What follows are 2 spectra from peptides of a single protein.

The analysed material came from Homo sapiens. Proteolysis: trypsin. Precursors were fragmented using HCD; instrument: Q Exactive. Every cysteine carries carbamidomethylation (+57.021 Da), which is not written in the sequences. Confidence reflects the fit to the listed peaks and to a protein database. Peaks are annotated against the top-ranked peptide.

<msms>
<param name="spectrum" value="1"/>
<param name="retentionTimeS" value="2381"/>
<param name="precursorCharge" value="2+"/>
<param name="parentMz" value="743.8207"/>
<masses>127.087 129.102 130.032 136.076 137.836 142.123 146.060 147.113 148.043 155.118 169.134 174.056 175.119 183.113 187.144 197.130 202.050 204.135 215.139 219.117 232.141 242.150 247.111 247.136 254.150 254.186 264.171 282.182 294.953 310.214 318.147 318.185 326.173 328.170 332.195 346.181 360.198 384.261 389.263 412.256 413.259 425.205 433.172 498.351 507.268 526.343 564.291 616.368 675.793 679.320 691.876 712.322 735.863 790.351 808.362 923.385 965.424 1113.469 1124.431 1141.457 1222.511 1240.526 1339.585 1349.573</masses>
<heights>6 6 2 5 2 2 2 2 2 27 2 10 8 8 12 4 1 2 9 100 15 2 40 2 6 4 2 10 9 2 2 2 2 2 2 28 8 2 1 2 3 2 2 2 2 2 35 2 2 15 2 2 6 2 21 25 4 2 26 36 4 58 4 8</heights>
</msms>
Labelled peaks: 175.12 is y1+, 232.14 is y2+, 360.20 is y3+, 507.27 is y4+, 564.29 is y5+, 679.32 is y6+, 808.36 is y7+, 923.39 is y8+, 1141.46 is y9+, 1240.53 is y10+, 1339.59 is y11+, 247.11 is b2+, 346.18 is b3+, 790.35 is y7-H2O+, 1124.43 is y9-NH3+, 1222.51 is y10-H2O+, 183.11 is b2-CH4SO+, 282.18 is b3-CH4SO+, 328.17 is b3-H2O+, 219.12 is a2+, 318.19 is a3+, 318.15 is internal-VW(+31.99), 433.17 is internal-VW(+31.99)D
Best hit: M(+15.99)VVW(+31.99)DEDGFQGR - 90%

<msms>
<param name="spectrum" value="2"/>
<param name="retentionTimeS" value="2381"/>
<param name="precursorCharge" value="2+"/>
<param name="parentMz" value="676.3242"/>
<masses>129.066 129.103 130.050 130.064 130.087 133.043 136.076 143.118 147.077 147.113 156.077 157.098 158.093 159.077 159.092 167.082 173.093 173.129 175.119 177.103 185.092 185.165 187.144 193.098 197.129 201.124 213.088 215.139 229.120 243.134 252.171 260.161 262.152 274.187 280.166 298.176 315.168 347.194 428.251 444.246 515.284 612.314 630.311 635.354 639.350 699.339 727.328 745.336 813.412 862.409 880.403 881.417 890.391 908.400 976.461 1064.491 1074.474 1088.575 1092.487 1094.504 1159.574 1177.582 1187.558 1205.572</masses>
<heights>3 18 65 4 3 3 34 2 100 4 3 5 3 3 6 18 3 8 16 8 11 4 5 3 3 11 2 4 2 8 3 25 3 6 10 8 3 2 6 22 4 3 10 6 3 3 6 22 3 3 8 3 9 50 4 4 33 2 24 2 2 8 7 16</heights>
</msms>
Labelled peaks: 147.08 is y1+, 260.16 is y2+, 347.19 is y3+, 444.25 is y4+, 315.17 is b3+, 428.25 is b4+, 515.28 is b5+, 630.31 is b6+, 745.34 is b7+, 908.40 is b8+, 1092.49 is b10+, 1205.57 is b11+, 129.07 is y1-H2O+, 130.05 is y1-NH3+, 243.13 is y2-NH3+, 727.33 is b7-H2O+, 890.39 is b8-H2O+, 1074.47 is b10-H2O+, 1187.56 is b11-H2O+, 880.40 is a8+, 1064.49 is a10+, 1177.58 is a11+, 157.10 is internal-PS-CO, 167.08 is internal-PS-H2O, 173.13 is internal-LS-CO, 185.09 is internal-PS, 201.12 is internal-LS, 280.17 is internal-PSL-H2O, 298.18 is internal-PSL, 136.08 is imm Y
Best hit: KGELSDDYPSLQ - 99%

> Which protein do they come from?
Beta-crystallin A4 (CRYBA4, P53673).

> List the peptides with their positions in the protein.
MVVWDEDGFQGR (14-25), KGELSDDYPSLQ (119-130).

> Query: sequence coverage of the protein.
Residues covered: 24; residues in the protein: 196; coverage: 12%.